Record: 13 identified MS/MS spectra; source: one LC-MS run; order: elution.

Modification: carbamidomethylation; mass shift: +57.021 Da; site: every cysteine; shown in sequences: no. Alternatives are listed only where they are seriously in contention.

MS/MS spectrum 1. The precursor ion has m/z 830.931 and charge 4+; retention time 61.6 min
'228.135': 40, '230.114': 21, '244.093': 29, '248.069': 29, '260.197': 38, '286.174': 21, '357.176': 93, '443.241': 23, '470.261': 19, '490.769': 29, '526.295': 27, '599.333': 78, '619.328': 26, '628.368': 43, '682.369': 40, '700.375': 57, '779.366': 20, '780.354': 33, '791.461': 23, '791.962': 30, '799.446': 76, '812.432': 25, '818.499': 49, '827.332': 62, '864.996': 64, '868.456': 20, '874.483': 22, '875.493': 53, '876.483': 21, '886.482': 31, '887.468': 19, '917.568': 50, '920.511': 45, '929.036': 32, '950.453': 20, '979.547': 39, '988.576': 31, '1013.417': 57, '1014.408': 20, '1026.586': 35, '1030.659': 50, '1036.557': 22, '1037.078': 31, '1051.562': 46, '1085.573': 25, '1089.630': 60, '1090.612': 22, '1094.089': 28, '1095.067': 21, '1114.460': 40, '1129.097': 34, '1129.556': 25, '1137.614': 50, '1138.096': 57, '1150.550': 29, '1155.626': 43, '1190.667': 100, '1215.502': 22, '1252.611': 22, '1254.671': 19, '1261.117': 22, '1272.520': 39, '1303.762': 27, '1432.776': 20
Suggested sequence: KWQGVTVSCSDNTQFVTDHVIVTTSLGVLK as its M+1 isotope
ID confidence: 95%
Protein: Amine oxidase (PSYICH_LOCUS12640, A0A9P0GFJ3)
Location: 246-275
Order taken from the database: K1-Q3, G4-V5, V16-V20, T23-V28, L29-K30
Assigned peaks: y2+ +LK at 260.197 | y8+ at 818.499 | y9+ +V at 917.568 | y10+ +I at 1030.659 | y15++ at 791.461 | y16++ +F at 864.996 | y17++ +Q at 929.036 | y18++ +T at 979.547 | y19++ +N at 1036.557 | y20++ +D at 1094.089 | y21++ +S at 1137.614 | y23++ +SC at 1261.117 | b3+ +KWQ at 443.241 | b5+ +GV at 599.333 | b6+ +T at 700.375 | b7+ +V at 799.446 | b8+ +S at 886.482 | y17-NH3++ at 920.511 | y20-NH3++ at 1085.573 | y21-NH3++ at 1129.097 | y23-NH3++ at 1252.611 | b6-H2O+ at 682.369 | b8-H2O+ at 868.456 | y15++ isotope at 791.962

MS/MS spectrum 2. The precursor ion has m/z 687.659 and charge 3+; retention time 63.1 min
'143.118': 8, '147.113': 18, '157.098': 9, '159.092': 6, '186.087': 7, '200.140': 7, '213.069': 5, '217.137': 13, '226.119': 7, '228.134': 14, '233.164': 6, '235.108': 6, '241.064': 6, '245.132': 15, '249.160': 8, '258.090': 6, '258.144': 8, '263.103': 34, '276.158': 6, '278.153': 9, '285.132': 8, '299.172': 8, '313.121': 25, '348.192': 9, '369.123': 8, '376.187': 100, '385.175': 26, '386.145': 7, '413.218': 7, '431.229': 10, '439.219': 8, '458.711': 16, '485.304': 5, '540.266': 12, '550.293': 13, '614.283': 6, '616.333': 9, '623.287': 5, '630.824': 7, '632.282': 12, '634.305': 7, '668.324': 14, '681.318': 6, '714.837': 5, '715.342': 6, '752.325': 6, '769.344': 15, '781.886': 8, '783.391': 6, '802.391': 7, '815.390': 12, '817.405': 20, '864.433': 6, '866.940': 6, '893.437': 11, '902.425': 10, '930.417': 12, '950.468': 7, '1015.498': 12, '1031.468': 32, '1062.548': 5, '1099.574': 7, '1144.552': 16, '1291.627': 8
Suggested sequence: CPQVFHFLTDFQTYEK as its M+1 isotope
ID confidence: 99%
Protein: Inter-alpha-trypsin inhibitor heavy chain H4-like (PSYICH_LOCUS14615, A0A9P0D959)
Location: 835-850
Order taken from the database: V4-F5
Assigned peaks: y1+ +K at 147.113 | y2+ +E at 276.158 | y3+ +Y at 439.219 | y4+ +T at 540.266 | y5+ +Q at 668.324 | y6+ +F at 815.390 | y7+ +D at 930.417 | y8+ +T at 1031.468 | y9+ +L at 1144.552 | y10+ +F at 1291.627 | y11++ +H at 714.837 | y15++ at 950.468 | b2+ +CP at 258.090 | b3+ +Q at 386.145 | b5+ +VF at 632.282 | b6+ +H at 769.344 | b6++ at 385.175 | b7++ +F at 458.711 | b10++ +LTD at 623.287 | y2-H2O+ at 258.144 | b3-NH3+ at 369.123 | b6-NH3+ at 752.325 | precursor-H2O+++ at 681.318 | y11++ isotope at 715.342

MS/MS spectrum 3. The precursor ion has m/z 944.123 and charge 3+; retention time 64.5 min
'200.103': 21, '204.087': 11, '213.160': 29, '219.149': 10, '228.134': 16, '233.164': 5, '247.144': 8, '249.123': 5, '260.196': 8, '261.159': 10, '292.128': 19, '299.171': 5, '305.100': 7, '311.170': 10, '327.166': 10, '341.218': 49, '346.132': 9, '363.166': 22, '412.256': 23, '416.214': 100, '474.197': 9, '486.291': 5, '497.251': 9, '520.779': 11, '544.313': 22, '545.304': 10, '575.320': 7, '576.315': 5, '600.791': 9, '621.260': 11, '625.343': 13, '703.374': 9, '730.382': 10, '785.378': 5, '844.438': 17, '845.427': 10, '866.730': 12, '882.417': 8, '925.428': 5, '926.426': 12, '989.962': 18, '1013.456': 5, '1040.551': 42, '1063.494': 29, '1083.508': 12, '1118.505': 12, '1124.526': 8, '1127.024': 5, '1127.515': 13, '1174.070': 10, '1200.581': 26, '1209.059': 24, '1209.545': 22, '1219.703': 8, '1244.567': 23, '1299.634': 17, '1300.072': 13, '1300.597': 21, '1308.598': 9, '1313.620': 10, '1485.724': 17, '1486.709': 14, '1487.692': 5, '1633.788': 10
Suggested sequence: LVQAYQFTDEFGEVCPVNWKPGDK as its M+3 isotope
ID confidence: 95%
Protein: thioredoxin-dependent peroxiredoxin (PSYICH_LOCUS6165, A0A9P0CVJ1)
Location: 172-195
Order taken from the database: L1-V2, F7-F11, G12-E13, P16-V17, P21-K24
Assigned peaks: y4+ at 416.214 | y5+ +K at 544.313 | y6+ +W at 730.382 | y7+ +N at 844.438 | y9+ +PV at 1040.551 | y9++ at 520.779 | y10+ +C at 1200.581 | y10++ at 600.791 | y11+ +V at 1299.634 | y13+ +GE at 1485.724 | y19++ at 1127.024 | b2+ +LV at 213.160 | b3+ +Q at 341.218 | b4+ +A at 412.256 | b5+ +Y at 575.320 | b6+ +Q at 703.374 | y19-NH3++ at 1118.505 | QA internal at 200.103 | VQ internal at 228.134 | FT internal at 249.123 | YQ internal at 292.128 | VQA internal at 299.171 | PVN internal at 311.170 | QAY internal at 363.166 | PVNW internal at 497.251 | PVNWK internal at 625.343

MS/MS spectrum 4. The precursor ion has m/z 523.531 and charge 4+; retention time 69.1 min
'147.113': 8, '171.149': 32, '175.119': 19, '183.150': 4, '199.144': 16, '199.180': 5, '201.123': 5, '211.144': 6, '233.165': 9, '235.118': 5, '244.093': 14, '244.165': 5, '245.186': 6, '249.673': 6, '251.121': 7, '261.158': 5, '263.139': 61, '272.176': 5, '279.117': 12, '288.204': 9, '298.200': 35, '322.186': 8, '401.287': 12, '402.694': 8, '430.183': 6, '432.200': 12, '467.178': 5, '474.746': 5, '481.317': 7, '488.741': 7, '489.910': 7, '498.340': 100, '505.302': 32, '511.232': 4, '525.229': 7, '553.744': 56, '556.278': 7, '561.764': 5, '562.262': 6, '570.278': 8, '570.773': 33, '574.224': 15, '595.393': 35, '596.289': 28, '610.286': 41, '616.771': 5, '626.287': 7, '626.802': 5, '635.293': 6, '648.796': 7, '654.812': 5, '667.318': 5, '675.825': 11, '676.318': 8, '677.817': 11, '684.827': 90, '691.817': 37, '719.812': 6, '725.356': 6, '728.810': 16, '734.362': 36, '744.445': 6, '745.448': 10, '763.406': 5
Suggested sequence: DQPHWTFHGIYLPPLLR as its M+1 isotope
ID confidence: 99%
Protein: Galactose-1-phosphate uridylyltransferase (PSYICH_LOCUS6578, A0A9P0GD81)
Location: 295-311
Order taken from the database: D1-Q2, P3-H8
Assigned peaks: y1+ +R at 175.119 | y2+ +L at 288.204 | y3+ +L at 401.287 | y4+ +P at 498.340 | y4++ at 249.673 | y5+ +P at 595.393 | y5++ at 298.200 | b2+ +DQ at 244.093 | b8++ at 525.229 | b9++ +G at 553.744 | b10++ +I at 610.286 | b11++ +Y at 691.817 | y4-NH3+ at 481.317

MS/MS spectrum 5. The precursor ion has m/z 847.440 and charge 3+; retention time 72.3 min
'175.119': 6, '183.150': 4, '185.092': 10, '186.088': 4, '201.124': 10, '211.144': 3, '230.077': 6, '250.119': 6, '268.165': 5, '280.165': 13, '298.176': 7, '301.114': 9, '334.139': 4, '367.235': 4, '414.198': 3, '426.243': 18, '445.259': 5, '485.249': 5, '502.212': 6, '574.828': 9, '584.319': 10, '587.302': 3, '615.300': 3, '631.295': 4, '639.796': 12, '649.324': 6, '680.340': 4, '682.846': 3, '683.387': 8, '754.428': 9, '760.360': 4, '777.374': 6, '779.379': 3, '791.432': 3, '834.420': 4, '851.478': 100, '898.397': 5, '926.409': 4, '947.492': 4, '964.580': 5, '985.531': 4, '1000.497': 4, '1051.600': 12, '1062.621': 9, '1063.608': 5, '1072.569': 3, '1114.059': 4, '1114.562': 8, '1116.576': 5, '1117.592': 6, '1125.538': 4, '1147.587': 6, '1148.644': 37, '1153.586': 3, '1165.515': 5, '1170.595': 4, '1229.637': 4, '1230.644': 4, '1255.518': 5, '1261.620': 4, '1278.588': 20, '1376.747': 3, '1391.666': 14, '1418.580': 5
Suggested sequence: ISDEGIQKEYDLPSLPAVVFYR as its M+1 isotope
ID confidence: 99%
Protein: Thioredoxin domain-containing protein (PSYICH_LOCUS13822, A0A9P0DBS1)
Location: 840-861
Order taken from the database: I1-S2, D3-G5, Q7-E9, S14-L15, F20-Y21
Assigned peaks: y1+ +R at 175.119 | y3+ +FY at 485.249 | y4+ +V at 584.319 | y5+ +V at 683.387 | y6+ +A at 754.428 | y7+ +P at 851.478 | y7++ at 426.243 | y9+ +SL at 1051.600 | y10+ +P at 1148.644 | y10++ at 574.828 | y12+ +DL at 1376.747 | b2+ +IS at 201.124 | b5+ +DEG at 502.212 | b6+ +I at 615.300 | b9+ +QKE at 1000.497 | b11+ +YD at 1278.588 | b11++ at 639.796 | b12+ +L at 1391.666 | b14-H2O++ at 779.379 | a6+ at 587.302 | LP-CO internal at 183.150 | PS internal at 185.092 | LP internal at 211.144 | PAV internal at 268.165 | LPS-H2O internal at 280.165 | LPS internal at 298.176 | PAVV internal at 367.235

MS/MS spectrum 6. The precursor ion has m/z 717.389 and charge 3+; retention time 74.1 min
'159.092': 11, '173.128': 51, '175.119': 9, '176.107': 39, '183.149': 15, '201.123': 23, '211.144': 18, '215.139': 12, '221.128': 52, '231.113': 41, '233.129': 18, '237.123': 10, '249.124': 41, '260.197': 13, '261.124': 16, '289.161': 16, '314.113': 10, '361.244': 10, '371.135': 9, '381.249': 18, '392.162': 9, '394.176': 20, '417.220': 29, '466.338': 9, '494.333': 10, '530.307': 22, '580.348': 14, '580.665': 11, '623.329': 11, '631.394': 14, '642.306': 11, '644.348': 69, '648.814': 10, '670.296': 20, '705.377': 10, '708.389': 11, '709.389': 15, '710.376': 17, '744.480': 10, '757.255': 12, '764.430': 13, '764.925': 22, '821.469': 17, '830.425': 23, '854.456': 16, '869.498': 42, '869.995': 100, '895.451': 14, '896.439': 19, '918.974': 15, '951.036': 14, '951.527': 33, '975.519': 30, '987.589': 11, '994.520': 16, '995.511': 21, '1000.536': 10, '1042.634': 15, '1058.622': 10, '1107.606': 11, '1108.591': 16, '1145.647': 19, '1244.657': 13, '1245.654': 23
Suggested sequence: FTYPLLGIHLVADYGQ[Deamidated]TLK
ID confidence: 90%
Protein: Apolipophorin (PSYICH_LOCUS3168, A0A9P0CET2)
Location: 1254-1272
Order taken from the database: F1-T2, G7-I8, A12-D13, Y14-Q16, L18-K19
Assigned peaks: y2+ +LK at 260.197 | y3+ +T at 361.244 | y6+ +YGQ[Deamidated] at 710.376 | y8+ +AD at 896.439 | y9+ +V at 995.511 | y10+ +L at 1108.591 | y11+ +H at 1245.654 | y11++ at 623.329 | y13++ +GI at 708.389 | y14++ +L at 764.925 | y15++ +L at 821.469 | y16++ +P at 869.995 | y17++ +Y at 951.527 | b2+ +FT at 249.124 | b2-H2O+ at 231.113 | b3-H2O+ at 394.176 | a2+ at 221.128 | PLLG internal at 381.249 | PLLGI internal at 494.333 | PLLGIH internal at 631.394

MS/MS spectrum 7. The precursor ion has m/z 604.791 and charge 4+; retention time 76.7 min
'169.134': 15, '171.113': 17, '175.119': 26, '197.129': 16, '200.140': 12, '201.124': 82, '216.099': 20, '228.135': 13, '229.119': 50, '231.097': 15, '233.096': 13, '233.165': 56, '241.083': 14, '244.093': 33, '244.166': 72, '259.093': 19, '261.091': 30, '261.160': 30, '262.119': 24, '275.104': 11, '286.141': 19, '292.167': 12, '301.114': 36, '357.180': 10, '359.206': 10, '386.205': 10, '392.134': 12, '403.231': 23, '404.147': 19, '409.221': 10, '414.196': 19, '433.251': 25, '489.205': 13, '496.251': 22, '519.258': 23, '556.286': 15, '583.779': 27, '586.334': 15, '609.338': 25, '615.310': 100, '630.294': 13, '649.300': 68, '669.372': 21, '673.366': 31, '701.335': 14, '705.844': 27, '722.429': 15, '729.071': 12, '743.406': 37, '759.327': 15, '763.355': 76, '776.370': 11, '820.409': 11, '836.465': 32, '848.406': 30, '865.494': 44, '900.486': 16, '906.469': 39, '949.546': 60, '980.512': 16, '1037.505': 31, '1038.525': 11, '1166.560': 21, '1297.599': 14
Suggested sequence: NEGIFSAGLDIMEMYKPDVER as its M+2 isotope
ID confidence: 99%
Protein: Enoyl-CoA delta isomerase 1, mitochondrial (PSYICH_LOCUS3937, A0A9P0CJ71)
Location: 78-98
Order taken from the database: N1-E2, F5-A7, G8-L9, P17-D18, V19-E20
Assigned peaks: y1+ +R at 175.119 | y3+ +VE at 403.231 | y5+ +PD at 615.310 | y6+ +K at 743.406 | y7+ +Y at 906.469 | y8+ +M at 1037.505 | y8++ at 519.258 | y9+ +E at 1166.560 | y9++ at 583.779 | y10+ +M at 1297.599 | y10++ at 649.300 | y11++ +I at 705.844 | y12++ +D at 763.355 | y14++ +GL at 848.406 | b2+ +NE at 244.093 | b3+ +G at 301.114 | b4+ +I at 414.196 | y3-NH3+ at 386.205 | b6-H2O+ at 630.294 | b8-NH3+ at 759.327 | a2+ at 216.099 | GI internal at 171.113 | LD-CO internal at 201.124 | LD internal at 229.119 | ME-CO internal at 233.096 | IF-CO internal at 233.165 | ME internal at 261.091 | IF internal at 261.160 | GLD internal at 286.141 | YK internal at 292.167 | AGLD internal at 357.180 | MEM internal at 392.134 | DIME internal at 489.205

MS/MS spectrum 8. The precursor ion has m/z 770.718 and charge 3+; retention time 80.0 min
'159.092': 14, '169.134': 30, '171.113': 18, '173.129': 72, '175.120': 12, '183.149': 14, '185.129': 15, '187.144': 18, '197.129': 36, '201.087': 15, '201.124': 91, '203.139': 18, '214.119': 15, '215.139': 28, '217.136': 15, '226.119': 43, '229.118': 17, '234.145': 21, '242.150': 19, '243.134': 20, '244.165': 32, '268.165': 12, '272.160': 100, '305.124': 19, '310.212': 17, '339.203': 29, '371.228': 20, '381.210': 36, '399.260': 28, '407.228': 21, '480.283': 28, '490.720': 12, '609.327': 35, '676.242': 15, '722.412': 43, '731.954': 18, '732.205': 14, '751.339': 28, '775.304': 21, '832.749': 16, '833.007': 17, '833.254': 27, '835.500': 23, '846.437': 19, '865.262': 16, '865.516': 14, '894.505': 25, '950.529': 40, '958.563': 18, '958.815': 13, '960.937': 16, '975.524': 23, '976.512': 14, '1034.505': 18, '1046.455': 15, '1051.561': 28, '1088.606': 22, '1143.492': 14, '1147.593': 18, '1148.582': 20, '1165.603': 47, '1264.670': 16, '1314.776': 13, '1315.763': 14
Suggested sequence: SLAVN[Deamidated]GSTDAEVNTDILEVFSK
ID confidence: 90%
Protein: E1 ubiquitin-activating enzyme (PSYICH_LOCUS677, A0A9P0CED6)
Location: 357-378
Order taken from the database: S1-L2, N5-E11, S21-K22
Assigned peaks: y2+ +SK at 234.145 | y3+ +F at 381.210 | y4+ +V at 480.283 | y5+ +E at 609.327 | y6+ +L at 722.412 | y7+ +I at 835.500 | y8+ +D at 950.529 | y9+ +T at 1051.561 | y10+ +N at 1165.603 | y11+ +V at 1264.670 | b2+ +SL at 201.124 | b3+ +A at 272.160 | b4+ +V at 371.228 | b11+ at 1046.455 | y10-H2O+ at 1147.593 | y10-NH3+ at 1148.582 | a2+ at 173.129 | a3+ at 244.165 | AV internal at 171.113 | LA internal at 185.129 | AE internal at 201.087 | VN internal at 214.119 | LE-CO internal at 215.139 | EV internal at 229.118 | LE internal at 243.134

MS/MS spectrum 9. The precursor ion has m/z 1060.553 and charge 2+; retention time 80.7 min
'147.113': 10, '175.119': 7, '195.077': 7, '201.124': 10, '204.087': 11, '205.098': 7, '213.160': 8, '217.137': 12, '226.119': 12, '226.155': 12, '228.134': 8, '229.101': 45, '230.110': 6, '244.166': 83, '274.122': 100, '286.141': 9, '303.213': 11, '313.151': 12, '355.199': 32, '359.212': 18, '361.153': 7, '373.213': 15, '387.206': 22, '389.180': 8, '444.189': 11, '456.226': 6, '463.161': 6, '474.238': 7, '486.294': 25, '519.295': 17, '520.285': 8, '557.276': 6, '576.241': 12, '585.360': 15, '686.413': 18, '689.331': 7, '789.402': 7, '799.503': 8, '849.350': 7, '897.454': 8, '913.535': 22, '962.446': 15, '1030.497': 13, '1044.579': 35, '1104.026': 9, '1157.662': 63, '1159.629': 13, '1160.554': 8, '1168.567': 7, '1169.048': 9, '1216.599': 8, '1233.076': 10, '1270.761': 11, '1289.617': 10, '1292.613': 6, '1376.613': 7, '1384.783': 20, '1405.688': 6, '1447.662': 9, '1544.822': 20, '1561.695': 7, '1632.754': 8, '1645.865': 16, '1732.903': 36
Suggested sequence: AAMISTCNILMNLTVLEPK as its M+1 isotope
ID confidence: 99%
Protein: Neurochondrin-like protein (PSYICH_LOCUS10951, A0A9P0GHT7)
Location: 519-537
Order taken from the database: A1-M3
Assigned peaks: y1+ +K at 147.113 | y2+ +P at 244.166 | y3+ +E at 373.213 | y4+ +L at 486.294 | y5+ +V at 585.360 | y6+ +T at 686.413 | y7+ +L at 799.503 | y8+ +N at 913.535 | y9+ +M at 1044.579 | y10+ +L at 1157.662 | y11+ +I at 1270.761 | y12+ +N at 1384.783 | y13+ +C at 1544.822 | y14+ +T at 1645.865 | y15+ +S at 1732.903 | b3+ +AAM at 274.122 | b4+ +I at 387.206 | b5+ +S at 474.238 | b8+ +TCN at 849.350 | b9+ +I at 962.446 | y2-H2O+ at 226.155 | y3-H2O+ at 355.199 | b5-H2O+ at 456.226 | b6-H2O+ at 557.276 | a4+ at 359.212 | IS internal at 201.124 | VL internal at 213.160 | NI internal at 228.134 | STCN internal at 463.161

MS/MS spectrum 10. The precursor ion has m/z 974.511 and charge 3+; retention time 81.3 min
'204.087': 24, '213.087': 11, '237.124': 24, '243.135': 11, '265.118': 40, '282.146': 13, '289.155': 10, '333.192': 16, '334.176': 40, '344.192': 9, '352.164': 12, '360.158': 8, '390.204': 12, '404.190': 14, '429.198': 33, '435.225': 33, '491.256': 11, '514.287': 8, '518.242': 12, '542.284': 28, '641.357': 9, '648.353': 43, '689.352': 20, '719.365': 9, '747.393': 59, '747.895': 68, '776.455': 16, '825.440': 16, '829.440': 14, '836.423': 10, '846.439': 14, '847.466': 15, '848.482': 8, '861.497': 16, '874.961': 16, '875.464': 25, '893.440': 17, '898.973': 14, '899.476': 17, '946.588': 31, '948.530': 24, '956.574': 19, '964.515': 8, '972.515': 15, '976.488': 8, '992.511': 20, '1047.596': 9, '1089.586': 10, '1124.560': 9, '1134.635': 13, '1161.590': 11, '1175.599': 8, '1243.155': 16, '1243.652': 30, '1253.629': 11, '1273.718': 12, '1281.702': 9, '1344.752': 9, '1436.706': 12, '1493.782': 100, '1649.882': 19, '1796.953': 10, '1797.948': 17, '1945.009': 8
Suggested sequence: AVYTPTTELFFGVPDFSVTAKPFAWK as its M+2 isotope
ID confidence: 99%
Protein: Vacuolar protein sorting-associated protein (PSYICH_LOCUS2073, A0A9P0CGT8)
Location: 2065-2090
Order taken from the database: A1-Y3, P5-L9, G12-V13, P14-D15, T19-A20, P22-A24, W25-K26
Assigned peaks: y2+ +WK at 333.192 | y5+ +PFA at 648.353 | y6+ +K at 776.455 | y8+ +TA at 948.530 | y9+ +V at 1047.596 | y10+ +S at 1134.635 | y11+ +F at 1281.702 | y11++ at 641.357 | y13+ +PD at 1493.782 | y13++ at 747.393 | y15+ +GV at 1649.882 | y15++ at 825.440 | y16+ +F at 1796.953 | y16++ at 898.973 | y17++ +F at 972.515 | y22++ at 1243.155 | b3+ +AVY at 334.176 | b4+ +T at 435.225 | b9+ at 976.488 | FFG internal at 352.164 | PDF internal at 360.158 | ELF internal at 390.204 | PTTE internal at 429.198 | PTTEL internal at 542.284 | PTTELF internal at 689.352 | y13++ isotope at 747.895 | y16++ isotope at 899.476 | y22++ isotope at 1243.652 | y16+ isotope at 1797.948

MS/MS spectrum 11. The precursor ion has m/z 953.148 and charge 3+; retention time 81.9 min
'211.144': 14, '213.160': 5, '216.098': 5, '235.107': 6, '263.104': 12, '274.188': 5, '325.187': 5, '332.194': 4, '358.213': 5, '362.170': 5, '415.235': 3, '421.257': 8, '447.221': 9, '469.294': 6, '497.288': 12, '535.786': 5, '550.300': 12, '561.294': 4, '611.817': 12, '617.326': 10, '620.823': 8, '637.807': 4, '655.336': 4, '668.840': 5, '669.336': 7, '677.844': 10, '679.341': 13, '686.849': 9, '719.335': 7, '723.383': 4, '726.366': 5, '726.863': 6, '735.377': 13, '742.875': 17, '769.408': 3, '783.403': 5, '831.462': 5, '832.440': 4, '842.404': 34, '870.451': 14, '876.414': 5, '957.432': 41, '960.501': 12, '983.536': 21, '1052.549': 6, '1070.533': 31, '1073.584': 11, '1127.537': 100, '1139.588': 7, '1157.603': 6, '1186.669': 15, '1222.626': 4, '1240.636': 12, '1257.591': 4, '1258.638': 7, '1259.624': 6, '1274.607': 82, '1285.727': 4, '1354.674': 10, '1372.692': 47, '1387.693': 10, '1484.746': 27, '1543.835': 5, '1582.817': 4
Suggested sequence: IVFHPEFLSSTNPLFGLDYEEFVR as its M+1 isotope
ID confidence: 99%
Protein: Glycogen [starch] synthase (PSYICH_LOCUS8756, A0A9P0GFC7)
Location: 487-510
Order taken from the database: I1-V2, F3-H4, P5-E6, G16-L17, V23-R24
Assigned peaks: y2+ +VR at 274.188 | y3+ +F at 421.257 | y4+ +E at 550.300 | y5+ +E at 679.341 | y6+ +Y at 842.404 | y7+ +D at 957.432 | y9+ +GL at 1127.537 | y10+ +F at 1274.607 | y10++ at 637.807 | y11+ +L at 1387.693 | y12+ +P at 1484.746 | y12++ at 742.875 | b2+ +IV at 213.160 | b4+ +FH at 497.288 | b6+ +PE at 723.383 | b7+ +F at 870.451 | b8+ +L at 983.536 | b9++ +S at 535.786 | b10+ +S at 1157.603 | b11+ +T at 1258.638 | b12+ +N at 1372.692 | b12++ at 686.849 | b13++ +P at 735.377 | b14+ +L at 1582.817 | y10-NH3+ at 1257.591 | b9-H2O+ at 1052.549 | b10-H2O+ at 1139.588 | b11-H2O+ at 1240.636 | b11-H2O++ at 620.823 | b12-H2O+ at 1354.674 | b12-H2O++ at 677.844 | b13-H2O++ at 726.366 | b13-NH3++ at 726.863 | b14-NH3++ at 783.403 | a4+ at 469.294 | PL internal at 211.144 | TN internal at 216.098 | NPL internal at 325.187 | PLF internal at 358.213 | PLFG internal at 415.235

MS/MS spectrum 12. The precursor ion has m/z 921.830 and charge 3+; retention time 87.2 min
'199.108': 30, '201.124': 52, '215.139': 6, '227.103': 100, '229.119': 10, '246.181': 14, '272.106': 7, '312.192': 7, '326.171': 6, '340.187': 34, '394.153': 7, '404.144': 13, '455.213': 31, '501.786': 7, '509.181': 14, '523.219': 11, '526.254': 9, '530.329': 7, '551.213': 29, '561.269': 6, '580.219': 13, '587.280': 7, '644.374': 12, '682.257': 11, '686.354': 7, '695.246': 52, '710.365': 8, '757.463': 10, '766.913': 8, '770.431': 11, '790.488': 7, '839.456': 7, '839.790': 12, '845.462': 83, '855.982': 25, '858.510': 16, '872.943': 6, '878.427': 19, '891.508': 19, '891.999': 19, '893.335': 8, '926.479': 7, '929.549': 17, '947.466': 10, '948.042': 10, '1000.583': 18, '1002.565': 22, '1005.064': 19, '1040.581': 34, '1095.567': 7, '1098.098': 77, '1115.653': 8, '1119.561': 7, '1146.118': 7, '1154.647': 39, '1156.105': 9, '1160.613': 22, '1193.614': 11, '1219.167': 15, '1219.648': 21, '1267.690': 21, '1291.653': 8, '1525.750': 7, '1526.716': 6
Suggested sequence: DIPEIN[Deamidated]ANLAPIRNDLPDFINAVVK as its M+1 isotope
ID confidence: 90%
Protein: Uncharacterized protein (PSYICH_LOCUS3231, A0A9P0CLP0)
Location: 192-216
Order taken from the database: D1-I2, P11-N14, P17-D18, F19-I20, N21-V23, V24-K25
Assigned peaks: y2+ +VK at 246.181 | y5+ +NAV at 530.329 | y7+ +FI at 790.488 | y9+ +PD at 1002.565 | y9++ at 501.786 | y10+ +L at 1115.653 | y15++ at 855.982 | y16++ +A at 891.508 | y17++ +L at 948.042 | y18++ +N at 1005.064 | y19++ +A at 1040.581 | y20++ +N[Deamidated] at 1098.098 | y21++ +I at 1154.647 | y22++ +E at 1219.167 | y23++ +P at 1267.690 | y23+++ at 845.462 | b2+ +DI at 229.119 | b3+ +P at 326.171 | b4+ +E at 455.213 | b14++ at 766.913 | y21-NH3++ at 1146.118 | a2+ at 201.124 | IPE internal at 340.187 | PEIN[Deamidated]A internal at 526.254 | PDFIN internal at 587.280

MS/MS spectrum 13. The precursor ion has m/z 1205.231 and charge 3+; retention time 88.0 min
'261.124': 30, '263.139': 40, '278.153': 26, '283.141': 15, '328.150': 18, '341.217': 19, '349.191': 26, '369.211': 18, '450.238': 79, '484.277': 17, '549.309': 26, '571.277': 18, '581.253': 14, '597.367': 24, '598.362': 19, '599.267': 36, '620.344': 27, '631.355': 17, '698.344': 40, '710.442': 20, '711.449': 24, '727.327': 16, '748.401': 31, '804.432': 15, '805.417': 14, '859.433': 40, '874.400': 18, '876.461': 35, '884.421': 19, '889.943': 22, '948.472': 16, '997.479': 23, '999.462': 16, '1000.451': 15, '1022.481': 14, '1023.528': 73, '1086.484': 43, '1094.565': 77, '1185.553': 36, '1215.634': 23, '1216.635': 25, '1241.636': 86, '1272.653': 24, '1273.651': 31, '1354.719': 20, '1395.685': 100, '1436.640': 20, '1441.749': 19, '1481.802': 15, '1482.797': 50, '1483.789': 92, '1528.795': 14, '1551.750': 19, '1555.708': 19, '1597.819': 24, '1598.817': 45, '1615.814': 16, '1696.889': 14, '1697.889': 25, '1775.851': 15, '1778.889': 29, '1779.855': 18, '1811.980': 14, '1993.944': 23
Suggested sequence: ISYTFDFSGPSYAIDTACSSSLFAFQQAVTAMK as its M+2 isotope
ID confidence: 99%
Protein: Fatty acid synthase (PSYICH_LOCUS15116, A0A9P0DBQ1)
Location: 160-192
Order taken from the database: I1-D6, S8-A13, I14-A17, M32-K33
Assigned peaks: y2+ +MK at 278.153 | y3+ +A at 349.191 | y4+ +T at 450.238 | y5+ +V at 549.309 | y6+ +A at 620.344 | y7+ +Q at 748.401 | y8+ +Q at 876.461 | y9+ +F at 1023.528 | y10+ +A at 1094.565 | y11+ +F at 1241.636 | y12+ +L at 1354.719 | y13+ +S at 1441.749 | y14+ +S at 1528.795 | y15+ +S at 1615.814 | y16+ +C at 1775.851 | b6+ at 727.327 | b7+ +F at 874.400 | b13+ at 1436.640 | y2-NH3+ at 261.124 | y8-NH3+ at 859.433 | y15-H2O+ at 1597.819 | y15-H2O+ isotope at 1598.817

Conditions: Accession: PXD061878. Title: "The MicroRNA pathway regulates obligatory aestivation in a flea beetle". Sample organism: Psylliodes chrysocephalus. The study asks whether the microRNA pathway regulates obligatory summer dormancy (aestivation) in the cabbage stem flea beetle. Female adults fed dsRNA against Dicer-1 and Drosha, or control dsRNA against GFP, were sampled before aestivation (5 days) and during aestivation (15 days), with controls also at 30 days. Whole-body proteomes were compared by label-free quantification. Conditions of this sample: material: whole body, adult females (pool of 4). The protease here was trypsin. MS2 spectra: HCD, acquired on Q Exactive.